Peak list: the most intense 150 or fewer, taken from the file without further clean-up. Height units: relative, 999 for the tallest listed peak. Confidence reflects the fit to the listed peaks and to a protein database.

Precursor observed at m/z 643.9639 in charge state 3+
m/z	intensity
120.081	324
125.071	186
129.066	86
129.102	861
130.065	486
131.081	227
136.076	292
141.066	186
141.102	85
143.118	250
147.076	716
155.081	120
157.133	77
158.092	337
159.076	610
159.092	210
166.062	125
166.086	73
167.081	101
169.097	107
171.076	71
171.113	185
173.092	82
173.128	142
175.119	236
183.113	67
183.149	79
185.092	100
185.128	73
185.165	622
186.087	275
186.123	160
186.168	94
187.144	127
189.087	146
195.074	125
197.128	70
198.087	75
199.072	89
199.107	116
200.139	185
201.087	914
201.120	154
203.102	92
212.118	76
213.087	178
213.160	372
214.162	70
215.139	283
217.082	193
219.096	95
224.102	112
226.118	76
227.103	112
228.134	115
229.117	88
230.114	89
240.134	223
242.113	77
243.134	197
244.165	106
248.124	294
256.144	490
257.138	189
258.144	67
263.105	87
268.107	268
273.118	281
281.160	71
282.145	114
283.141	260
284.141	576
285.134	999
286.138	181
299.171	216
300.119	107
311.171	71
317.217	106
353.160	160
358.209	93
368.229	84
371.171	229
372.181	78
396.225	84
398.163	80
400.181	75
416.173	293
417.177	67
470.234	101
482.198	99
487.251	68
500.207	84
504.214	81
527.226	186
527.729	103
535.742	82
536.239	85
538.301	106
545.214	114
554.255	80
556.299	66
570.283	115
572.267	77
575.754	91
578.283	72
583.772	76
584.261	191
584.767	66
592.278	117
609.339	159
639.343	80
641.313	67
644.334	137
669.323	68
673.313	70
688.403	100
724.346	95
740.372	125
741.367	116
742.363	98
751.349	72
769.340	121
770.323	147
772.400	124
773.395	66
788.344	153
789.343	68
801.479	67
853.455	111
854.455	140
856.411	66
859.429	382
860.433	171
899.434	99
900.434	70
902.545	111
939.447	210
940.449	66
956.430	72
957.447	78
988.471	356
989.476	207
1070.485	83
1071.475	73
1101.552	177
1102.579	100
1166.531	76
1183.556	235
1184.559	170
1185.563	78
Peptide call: FHMEKDPANIPWSETGA
Assignment confidence: very strong
Alternatives: -
Calculated mass: 1928.8727 Da
Explained intensity: 27%
Measured neutral mass: 1928.870 Da
Order not fixed by the main ion series: F1-H2, P7-A8, P11-E14, G16-A17
Identified fragments: {"147.076": "y2", "248.124": "y3", "285.134": "b2", "416.173": "b3", "545.214": "b4", "673.313": "b5", "788.344": "b6", "956.430": "b8", "1070.485": "b9", "535.742": "b9++", "1183.556": "b10", "592.278": "b10++", "129.066": "y2-H2O", "230.114": "y3-H2O", "957.447": "y9-NH3", "398.163": "b3-H2O", "770.323": "b6-H2O", "527.226": "b9-NH3++", "1166.531": "b10-NH3", "583.772": "b10-NH3++", "257.138": "a2", "283.141": "internal PAN", "299.171": "internal ANI", "353.160": "internal PWS-H2O", "371.171": "internal PWS", "396.225": "internal PANI", "504.214": "internal MEKD", "120.081": "imm. F", "159.092": "imm. W", "258.144": "a2 M+1", "286.138": "b2 M+1", "417.177": "b3 M+1", "527.729": "b9-NH3++ M+1", "536.239": "b9++ M+1", "789.343": "b6 M+1", "1184.559": "b10 M+1", "1185.563": "b10 M+2"}

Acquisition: Protease used: trypsin. The spectra were recorded on Q Exactive.